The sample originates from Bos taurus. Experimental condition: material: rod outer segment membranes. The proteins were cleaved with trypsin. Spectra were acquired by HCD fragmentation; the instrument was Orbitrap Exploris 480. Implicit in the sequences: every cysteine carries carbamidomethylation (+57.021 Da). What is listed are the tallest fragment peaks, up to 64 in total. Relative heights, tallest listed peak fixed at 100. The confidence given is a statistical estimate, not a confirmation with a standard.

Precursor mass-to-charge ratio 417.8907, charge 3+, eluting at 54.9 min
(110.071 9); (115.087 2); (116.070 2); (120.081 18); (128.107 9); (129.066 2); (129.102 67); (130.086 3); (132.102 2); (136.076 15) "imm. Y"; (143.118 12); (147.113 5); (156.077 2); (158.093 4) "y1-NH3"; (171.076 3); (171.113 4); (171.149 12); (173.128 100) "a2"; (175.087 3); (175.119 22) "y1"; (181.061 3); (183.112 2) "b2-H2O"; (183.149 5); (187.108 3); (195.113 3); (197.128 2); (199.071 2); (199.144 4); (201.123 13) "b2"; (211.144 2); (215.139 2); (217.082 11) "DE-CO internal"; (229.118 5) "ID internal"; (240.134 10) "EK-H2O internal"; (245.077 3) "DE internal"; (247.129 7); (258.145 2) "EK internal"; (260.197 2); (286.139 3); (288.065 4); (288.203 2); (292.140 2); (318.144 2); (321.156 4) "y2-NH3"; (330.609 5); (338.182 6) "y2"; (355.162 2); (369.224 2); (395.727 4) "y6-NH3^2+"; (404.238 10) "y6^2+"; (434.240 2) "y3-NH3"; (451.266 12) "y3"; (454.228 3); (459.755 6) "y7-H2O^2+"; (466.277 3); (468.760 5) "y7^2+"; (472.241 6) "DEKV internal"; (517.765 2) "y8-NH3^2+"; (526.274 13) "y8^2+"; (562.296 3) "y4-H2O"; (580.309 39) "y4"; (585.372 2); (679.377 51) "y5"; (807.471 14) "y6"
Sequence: SIDEKVELYR
Chance of being right: 0.99
Mods: none
Chemical formula: C55H90N14O19
Theoretical neutral mass: 1250.6507 Da
Matched intensity: 62%
Bond coverage: 8 of 9
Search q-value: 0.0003
From protein: Cytochrome c oxidase subunit 4 isoform 1, mitochondrial (COX4I1, P00423)
Location: 74-83
Taxon: Bos taurus
Neutral mass: 1250.650 Da
Order taken from the database: S1-I2